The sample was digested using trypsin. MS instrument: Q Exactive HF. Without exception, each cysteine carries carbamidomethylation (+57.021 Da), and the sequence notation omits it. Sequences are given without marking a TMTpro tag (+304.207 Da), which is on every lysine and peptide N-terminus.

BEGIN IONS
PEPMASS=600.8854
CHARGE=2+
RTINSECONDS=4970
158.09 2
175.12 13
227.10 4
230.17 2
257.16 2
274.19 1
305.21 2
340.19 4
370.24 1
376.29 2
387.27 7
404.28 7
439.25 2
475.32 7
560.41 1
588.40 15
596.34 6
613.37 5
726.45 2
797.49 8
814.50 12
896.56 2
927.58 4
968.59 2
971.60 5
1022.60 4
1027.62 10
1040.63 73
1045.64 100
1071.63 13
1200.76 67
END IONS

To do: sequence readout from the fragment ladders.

The neutral mass is 1199.756 Da for the 2+ precursor at m/z 600.8854.

y ladder, read from the C-terminal end, beginning with water plus a proton (19.018):
y1 175.12: +156.10 = R
y2 274.19: +99.07 = V
y3 387.27: +113.08 = L/I
y5 613.37: +226.10 = a gap, perhaps E + P
y6 726.45: +113.08 = L/I
y7 797.49: +71.04 = A
Intact peptide (MH+) less the final y ion: 403.27 = V with the terminal +304.21

For the b series, read from the N-terminus and start from a proton (1.007):
b1 404.28: +403.27 = V with the terminal +304.21
b2 475.32: +71.04 = A
b3 588.40: +113.08 = L/I
b5 814.50: +226.10 = a gap, perhaps E + P
b6 927.58: +113.08 = L/I
From the final b ion to the whole peptide (MH+ minus water): 255.17 = a gap, perhaps R + V

Putting the steps together: VAL<gap 226.10>LVR. This is not a full sequence. Read L as L or I.

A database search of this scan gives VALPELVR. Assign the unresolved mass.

- PE: calculated 226.095, observed 226.10
Whole peptide: calculated 1199.756 Da, measured 1199.756.

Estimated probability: 99%
Identified fragments: y1-NH3 158.09, y1 175.12, y2-NH3 257.16, y2 274.19, cleaved tag 305.21, LPE internal 340.19, y3-NH3 370.24, a1 376.29, y3 387.27, b1 404.28, PELV internal 439.25, b2 475.32, a3 560.41, b3 588.40, y5-NH3 596.34, y5 613.37, y6 726.45, y7 797.49, b5 814.50, b6 927.58, precursor 1200.76